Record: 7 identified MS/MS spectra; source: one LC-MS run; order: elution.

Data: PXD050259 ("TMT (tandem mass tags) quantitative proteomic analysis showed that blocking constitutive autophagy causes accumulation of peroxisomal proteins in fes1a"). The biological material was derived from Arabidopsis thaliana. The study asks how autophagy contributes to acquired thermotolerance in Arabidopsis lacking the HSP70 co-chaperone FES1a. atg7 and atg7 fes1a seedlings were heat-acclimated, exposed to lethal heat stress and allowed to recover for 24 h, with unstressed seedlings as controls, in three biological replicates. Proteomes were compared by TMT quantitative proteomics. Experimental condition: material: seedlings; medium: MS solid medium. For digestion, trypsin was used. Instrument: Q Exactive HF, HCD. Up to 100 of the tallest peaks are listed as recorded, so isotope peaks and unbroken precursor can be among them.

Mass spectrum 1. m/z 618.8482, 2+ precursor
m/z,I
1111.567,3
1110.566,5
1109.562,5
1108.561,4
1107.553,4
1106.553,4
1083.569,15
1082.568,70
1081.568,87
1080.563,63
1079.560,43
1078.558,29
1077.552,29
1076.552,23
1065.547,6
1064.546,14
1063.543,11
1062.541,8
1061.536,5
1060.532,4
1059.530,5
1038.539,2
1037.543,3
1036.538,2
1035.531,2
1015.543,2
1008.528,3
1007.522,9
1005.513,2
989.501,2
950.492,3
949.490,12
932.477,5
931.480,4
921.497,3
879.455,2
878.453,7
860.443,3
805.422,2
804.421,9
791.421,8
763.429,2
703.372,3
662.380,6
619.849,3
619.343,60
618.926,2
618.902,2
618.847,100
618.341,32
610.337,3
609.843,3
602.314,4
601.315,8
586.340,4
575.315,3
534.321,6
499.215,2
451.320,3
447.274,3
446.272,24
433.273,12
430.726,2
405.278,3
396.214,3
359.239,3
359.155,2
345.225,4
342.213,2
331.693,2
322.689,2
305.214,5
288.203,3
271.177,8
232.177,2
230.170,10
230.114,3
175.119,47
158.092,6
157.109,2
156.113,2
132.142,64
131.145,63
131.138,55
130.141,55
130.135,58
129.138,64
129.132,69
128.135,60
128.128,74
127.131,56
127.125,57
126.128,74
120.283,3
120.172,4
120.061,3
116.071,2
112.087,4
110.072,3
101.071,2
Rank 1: (+304.21)-QTQESAIR
ID confidence: 99%
Alternative assignments: -
Mods: a TMTpro tag on the N-terminus | Monoisotopic mass: 1235.6795 Da | Precursor neutral mass: 1235.682 Da | Specificity: one end was not made by the enzyme
Assignments: 101.071: Imm-Q, 112.087: Imm-R-NH3, 126.128: reporter, 127.125: reporter, 127.131: reporter, 128.128: reporter, 128.135: reporter, 129.132: reporter, 129.138: reporter, 130.135: reporter, 130.141: reporter, 131.138: reporter, 131.145: reporter, 132.142: reporter, 157.109: y1-H2O, 158.092: y1-NH3, 175.119: y1, 271.177: y2-NH3, 288.203: y2, 305.214: whole tag, 342.213: y3-NH3, 359.155: int TQE, 359.239: y3, 405.278: a1, 433.273: b1, 446.272: y4, 447.274: y4 M+1, 534.321: b2, 575.315: y5, 609.843: precursor-H2O++, 610.337: precursor-NH3++, 618.847: precursor++, 619.343: precursor++ M+1, 619.849: precursor++ M+2, 662.380: b3, 703.372: y6, 763.429: a4, 791.421: b4, 804.421: y7, 805.422: y7 M+1, 860.443: b5-H2O, 878.453: b5, 879.455: b5 M+1, 921.497: a6, 931.480: b6-H2O, 932.477: b6-H2O M+1, 949.490: b6, 950.492: b6 M+1

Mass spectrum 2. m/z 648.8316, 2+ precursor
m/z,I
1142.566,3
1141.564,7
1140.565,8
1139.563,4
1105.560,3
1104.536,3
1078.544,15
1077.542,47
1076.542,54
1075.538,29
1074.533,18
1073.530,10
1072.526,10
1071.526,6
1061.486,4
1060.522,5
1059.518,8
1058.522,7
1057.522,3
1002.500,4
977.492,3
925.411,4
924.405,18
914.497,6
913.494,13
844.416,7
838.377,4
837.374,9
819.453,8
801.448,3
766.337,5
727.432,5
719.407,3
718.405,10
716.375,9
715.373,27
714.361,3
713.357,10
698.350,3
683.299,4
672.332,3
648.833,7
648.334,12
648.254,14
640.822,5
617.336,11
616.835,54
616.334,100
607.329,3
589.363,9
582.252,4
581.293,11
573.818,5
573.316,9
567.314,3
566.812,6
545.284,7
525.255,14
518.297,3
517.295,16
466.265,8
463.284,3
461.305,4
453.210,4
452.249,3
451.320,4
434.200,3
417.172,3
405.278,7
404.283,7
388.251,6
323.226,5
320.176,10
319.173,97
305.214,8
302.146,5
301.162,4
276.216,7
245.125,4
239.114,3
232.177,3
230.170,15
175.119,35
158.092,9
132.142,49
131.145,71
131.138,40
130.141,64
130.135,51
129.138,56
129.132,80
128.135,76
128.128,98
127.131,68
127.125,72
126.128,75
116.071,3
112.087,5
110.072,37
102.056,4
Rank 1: (+304.21)-M(+15.99)EPLADGSR via the M+1 peak
ID confidence: 99%
Alternative assignments: -
Mods: a TMTpro tag on the N-terminus and oxidation on M1 | Monoisotopic mass: 1294.6512 Da | Precursor neutral mass: 1295.649 Da (M+1 peak)
Assignments: 102.056: Imm-E, 112.087: Imm-R-NH3, 126.128: reporter, 127.125: reporter, 127.131: reporter, 128.128: reporter, 128.135: reporter, 129.132: reporter, 129.138: reporter, 130.135: reporter, 130.141: reporter, 131.138: reporter, 131.145: reporter, 132.142: reporter, 158.092: y1-NH3, 175.119: y1, 245.125: y2-NH3, 301.162: y3-H2O, 302.146: y3-NH3, 305.214: whole tag, 319.173: y3, 320.176: y3 M+1, 417.172: y4-NH3, 434.200: y4, 452.249: b1, 517.295: b2-CH4SO, 518.297: b2-CH4SO M+1, 581.293: b2, 616.334: precursor-CH4SO++, 616.835: precursor-CH4SO++ M+1, 617.336: precursor-CH4SO++ M+2, 648.334: precursor++, 648.833: precursor++ M+1, 698.350: y7-NH3, 715.373: y7, 716.375: y7 M+1, 727.432: b4-CH4SO, 844.416: y8, 913.494: b6-CH4SO, 914.497: b6-CH4SO M+1, 977.492: b6

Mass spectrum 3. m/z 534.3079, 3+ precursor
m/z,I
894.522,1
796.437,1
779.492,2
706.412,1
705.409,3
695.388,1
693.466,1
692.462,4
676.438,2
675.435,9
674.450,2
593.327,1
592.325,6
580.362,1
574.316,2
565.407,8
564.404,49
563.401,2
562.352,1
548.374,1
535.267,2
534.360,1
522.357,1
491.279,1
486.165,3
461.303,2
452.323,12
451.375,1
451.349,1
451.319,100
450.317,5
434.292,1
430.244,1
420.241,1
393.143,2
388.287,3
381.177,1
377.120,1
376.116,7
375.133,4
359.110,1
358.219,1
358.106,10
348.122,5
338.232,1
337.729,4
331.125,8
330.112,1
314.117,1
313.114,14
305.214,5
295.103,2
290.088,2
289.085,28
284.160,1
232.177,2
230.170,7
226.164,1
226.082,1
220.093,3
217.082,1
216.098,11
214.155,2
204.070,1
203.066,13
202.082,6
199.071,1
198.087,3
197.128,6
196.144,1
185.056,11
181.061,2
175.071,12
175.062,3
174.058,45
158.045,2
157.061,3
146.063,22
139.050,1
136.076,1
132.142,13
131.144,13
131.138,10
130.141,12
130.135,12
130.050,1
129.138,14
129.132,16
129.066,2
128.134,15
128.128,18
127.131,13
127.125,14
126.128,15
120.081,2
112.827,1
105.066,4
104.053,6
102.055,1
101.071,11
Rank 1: (+304.21)-DATIVTDEK(+304.21) via the M+1 peak
ID confidence: 99%
Alternative assignments: -
Mods: a TMTpro tag on the N-terminus and a TMTpro tag on K9 | Monoisotopic mass: 1598.9012 Da | Precursor neutral mass: 1599.902 Da (M+1 peak)
Assignments: 102.055: Imm-E, 126.128: reporter, 127.125: reporter, 127.131: reporter, 128.128: reporter, 128.134: reporter, 129.132: reporter, 129.138: reporter, 130.135: reporter, 130.141: reporter, 131.138: reporter, 131.144: reporter, 132.142: reporter, 226.164: y1++, 305.214: whole tag, 420.241: b1, 434.292: y1-NH3, 451.319: y1, 452.323: y1 M+1, 491.279: b2, 562.352: y2-H2O, 574.316: b3-H2O, 580.362: y2, 592.325: b3, 593.327: b3 M+1, 695.388: y3, 705.409: b4, 706.412: b4 M+1, 796.437: y4

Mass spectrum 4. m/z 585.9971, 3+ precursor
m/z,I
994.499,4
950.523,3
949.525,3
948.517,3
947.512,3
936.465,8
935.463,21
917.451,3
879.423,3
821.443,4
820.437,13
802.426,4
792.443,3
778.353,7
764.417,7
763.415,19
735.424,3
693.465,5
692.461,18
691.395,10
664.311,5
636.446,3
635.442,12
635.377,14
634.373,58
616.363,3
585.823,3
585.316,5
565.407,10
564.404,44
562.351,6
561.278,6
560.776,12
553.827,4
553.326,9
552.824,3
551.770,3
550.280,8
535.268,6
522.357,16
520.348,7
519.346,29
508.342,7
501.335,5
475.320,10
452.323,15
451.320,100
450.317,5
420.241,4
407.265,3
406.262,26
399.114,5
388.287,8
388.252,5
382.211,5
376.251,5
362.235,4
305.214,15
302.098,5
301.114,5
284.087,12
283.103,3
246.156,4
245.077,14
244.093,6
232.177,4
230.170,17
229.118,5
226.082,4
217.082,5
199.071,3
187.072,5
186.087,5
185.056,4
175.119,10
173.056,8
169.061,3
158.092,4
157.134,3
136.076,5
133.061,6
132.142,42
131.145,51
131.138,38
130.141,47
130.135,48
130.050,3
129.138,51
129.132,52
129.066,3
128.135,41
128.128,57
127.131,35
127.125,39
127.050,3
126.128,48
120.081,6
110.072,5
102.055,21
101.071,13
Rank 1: (+304.21)-TLDEGDQGALK(+304.21) via the M+1 peak
ID confidence: 99%
Alternative assignments: -
Mods: a TMTpro tag on the N-terminus and a TMTpro tag on K11 | Monoisotopic mass: 1753.9707 Da | Precursor neutral mass: 1754.969 Da (M+1 peak)
Assignments: 101.071: Imm-Q, 102.055: Imm-E, 126.128: reporter, 127.125: reporter, 127.131: reporter, 128.128: reporter, 128.135: reporter, 129.066: int GA, 129.132: reporter, 129.138: reporter, 130.135: reporter, 130.141: reporter, 131.138: reporter, 131.145: reporter, 132.142: reporter, 158.092: int QG-CO, 169.061: int EG-H2O, 173.056: int GD, 186.087: int QG, 187.072: int EG, 217.082: int DE-CO, 229.118: int LD, 244.093: int DQ, 245.077: int DE, 284.087: int DEG-H2O, 301.114: int GDQ, 302.098: int DEG, 305.214: whole tag, 406.262: b1, 407.265: b1 M+1, 451.320: y1, 452.323: y1 M+1, 501.335: b2-H2O, 519.346: b2, 520.348: b2 M+1, 564.404: y2, 565.407: y2 M+1, 616.363: b3-H2O, 634.373: b3, 635.377: b3 M+1, 635.442: y3, 636.446: y3 M+1, 692.461: y4, 693.465: y4 M+1, 735.424: a4, 763.415: b4, 764.417: b4 M+1, 792.443: a5, 802.426: b5-H2O, 820.437: b5, 821.443: b5 M+1, 917.451: b6-H2O, 935.463: b6, 936.465: b6 M+1

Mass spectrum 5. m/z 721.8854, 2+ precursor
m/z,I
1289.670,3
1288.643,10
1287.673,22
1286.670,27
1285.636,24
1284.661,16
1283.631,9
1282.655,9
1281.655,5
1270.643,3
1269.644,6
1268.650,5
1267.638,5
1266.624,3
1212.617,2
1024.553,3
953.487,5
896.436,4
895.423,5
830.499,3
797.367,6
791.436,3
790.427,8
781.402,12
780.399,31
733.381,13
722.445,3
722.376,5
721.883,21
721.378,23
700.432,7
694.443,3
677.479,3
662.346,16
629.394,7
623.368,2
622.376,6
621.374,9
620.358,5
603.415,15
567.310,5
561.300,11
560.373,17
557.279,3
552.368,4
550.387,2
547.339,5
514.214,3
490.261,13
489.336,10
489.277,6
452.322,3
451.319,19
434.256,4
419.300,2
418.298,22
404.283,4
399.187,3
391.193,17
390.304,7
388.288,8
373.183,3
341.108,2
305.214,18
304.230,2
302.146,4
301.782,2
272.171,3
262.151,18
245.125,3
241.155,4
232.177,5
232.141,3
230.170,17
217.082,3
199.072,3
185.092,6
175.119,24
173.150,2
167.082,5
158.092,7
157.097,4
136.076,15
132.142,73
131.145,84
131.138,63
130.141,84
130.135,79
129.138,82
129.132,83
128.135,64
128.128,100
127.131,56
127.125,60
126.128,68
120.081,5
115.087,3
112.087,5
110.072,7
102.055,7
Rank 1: (+304.21)-LEDAGYAVGSR via the M+1 peak
ID confidence: 99%
Alternative assignments: -
Mods: a TMTpro tag on the N-terminus | Monoisotopic mass: 1440.7533 Da | Precursor neutral mass: 1441.756 Da (M+1 peak)
Assignments: 102.055: Imm-E, 112.087: Imm-R-NH3, 126.128: reporter, 127.125: reporter, 127.131: reporter, 128.128: reporter, 128.135: reporter, 129.132: reporter, 129.138: reporter, 130.135: reporter, 130.141: reporter, 131.138: reporter, 131.145: reporter, 132.142: reporter, 136.076: Imm-Y, 158.092: y1-NH3, 175.119: y1, 245.125: y2-NH3, 262.151: y2, 302.146: y3-NH3, 305.214: whole tag, 390.304: a1, 418.298: b1, 419.300: b1 M+1, 489.277: y5, 547.339: b2, 721.378: precursor++, 721.883: precursor++ M+1, 780.399: y8, 781.402: y8 M+1, 790.427: b5, 791.436: b5 M+1, 895.423: y9, 953.487: b6, 1267.638: b10, 1268.650: b10 M+1, 1269.644: b10 M+2, 1270.643: b10 M+3

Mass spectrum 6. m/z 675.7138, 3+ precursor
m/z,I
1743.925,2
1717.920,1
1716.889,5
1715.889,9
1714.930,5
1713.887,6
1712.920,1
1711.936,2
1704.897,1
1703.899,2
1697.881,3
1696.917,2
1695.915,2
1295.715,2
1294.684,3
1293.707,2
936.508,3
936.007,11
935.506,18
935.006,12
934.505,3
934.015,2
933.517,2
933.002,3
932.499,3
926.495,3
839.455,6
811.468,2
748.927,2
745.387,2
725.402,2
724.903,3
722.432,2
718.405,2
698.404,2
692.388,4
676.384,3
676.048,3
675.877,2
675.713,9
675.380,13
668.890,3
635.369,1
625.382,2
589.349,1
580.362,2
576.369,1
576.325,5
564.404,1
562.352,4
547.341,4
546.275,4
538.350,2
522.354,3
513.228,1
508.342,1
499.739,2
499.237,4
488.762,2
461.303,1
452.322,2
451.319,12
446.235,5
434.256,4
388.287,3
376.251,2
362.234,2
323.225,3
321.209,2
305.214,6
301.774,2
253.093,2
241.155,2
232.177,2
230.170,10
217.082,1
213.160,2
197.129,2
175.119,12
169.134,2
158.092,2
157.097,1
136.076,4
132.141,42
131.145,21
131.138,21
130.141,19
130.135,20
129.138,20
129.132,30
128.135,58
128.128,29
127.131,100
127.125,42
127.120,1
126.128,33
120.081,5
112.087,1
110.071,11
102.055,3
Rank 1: (+304.21)-GVDAAEK(+304.21)GLEAAER via the M+1 peak
ID confidence: 99%
Alternative assignments: -
Mods: a TMTpro tag on the N-terminus and a TMTpro tag on K7 | Monoisotopic mass: 2023.1195 Da | Precursor neutral mass: 2024.120 Da (M+1 peak)
Assignments: 102.055: Imm-E, 112.087: Imm-R-NH3, 126.128: reporter, 127.120: reporter, 127.125: reporter, 127.131: reporter, 128.128: reporter, 128.135: reporter, 129.132: reporter, 129.138: reporter, 130.135: reporter, 130.141: reporter, 131.138: reporter, 131.145: reporter, 132.141: reporter, 158.092: y1-NH3, 175.119: y1, 305.214: whole tag, 362.234: b1, 446.235: y4, 461.303: b2, 576.325: b3, 589.349: y8++, 668.890: b8++, 675.380: precursor+++, 675.713: precursor+++ M+1, 676.048: precursor+++ M+2, 676.384: precursor+++ M+3, 718.405: b5, 724.903: y11++, 725.402: y11++ M+1, 745.387: y7

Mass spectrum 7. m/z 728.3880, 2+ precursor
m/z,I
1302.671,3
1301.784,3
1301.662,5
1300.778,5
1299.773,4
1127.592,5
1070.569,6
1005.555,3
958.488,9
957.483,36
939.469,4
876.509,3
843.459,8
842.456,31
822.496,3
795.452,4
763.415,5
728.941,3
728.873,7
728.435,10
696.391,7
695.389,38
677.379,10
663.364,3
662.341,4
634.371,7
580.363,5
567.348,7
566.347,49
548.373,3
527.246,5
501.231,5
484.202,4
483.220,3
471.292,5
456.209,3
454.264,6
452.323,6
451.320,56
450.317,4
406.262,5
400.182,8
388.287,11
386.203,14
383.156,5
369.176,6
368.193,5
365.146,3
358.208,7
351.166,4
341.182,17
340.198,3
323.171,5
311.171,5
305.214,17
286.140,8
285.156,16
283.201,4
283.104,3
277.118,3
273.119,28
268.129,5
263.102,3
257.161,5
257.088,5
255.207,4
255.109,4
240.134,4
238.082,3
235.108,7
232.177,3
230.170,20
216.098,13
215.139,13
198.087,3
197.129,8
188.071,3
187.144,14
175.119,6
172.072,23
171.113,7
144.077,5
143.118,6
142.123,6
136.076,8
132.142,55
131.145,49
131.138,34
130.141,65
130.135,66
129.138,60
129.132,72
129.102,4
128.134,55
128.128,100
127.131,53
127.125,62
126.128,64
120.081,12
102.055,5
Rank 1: ITNGLDFEDK(+304.21)
ID confidence: 99%
Alternative assignments: -
Mods: a TMTpro tag on K10 | Monoisotopic mass: 1454.7578 Da | Precursor neutral mass: 1454.761 Da
Assignments: 102.055: Imm-E, 120.081: Imm-F, 126.128: reporter, 127.125: reporter, 127.131: reporter, 128.128: reporter, 128.134: reporter, 129.132: reporter, 129.138: reporter, 130.135: reporter, 130.141: reporter, 131.138: reporter, 131.145: reporter, 132.142: reporter, 143.118: int GL-CO, 144.077: int NG-CO, 171.113: int GL, 172.072: int NG, 187.144: a2, 197.129: b2-H2O, 198.087: int TN-H2O, 215.139: b2, 216.098: int TN, 235.108: int DF-CO, 255.109: int TNG-H2O, 263.102: int DF, 273.119: int TNG, 277.118: int FE, 285.156: int NGL, 286.140: int GLD, 305.214: whole tag, 311.171: b3-H2O, 358.208: a4, 368.193: b4-H2O, 369.176: b4-NH3, 386.203: b4, 400.182: int NGLD, 451.320: y1, 452.323: y1 M+1, 566.347: y2, 567.348: y2 M+1, 677.379: y3-H2O, 695.389: y3, 696.391: y3 M+1, 842.456: y4, 843.459: y4 M+1, 939.469: y5-H2O, 957.483: y5, 958.488: y5 M+1, 1070.569: y6, 1127.592: y7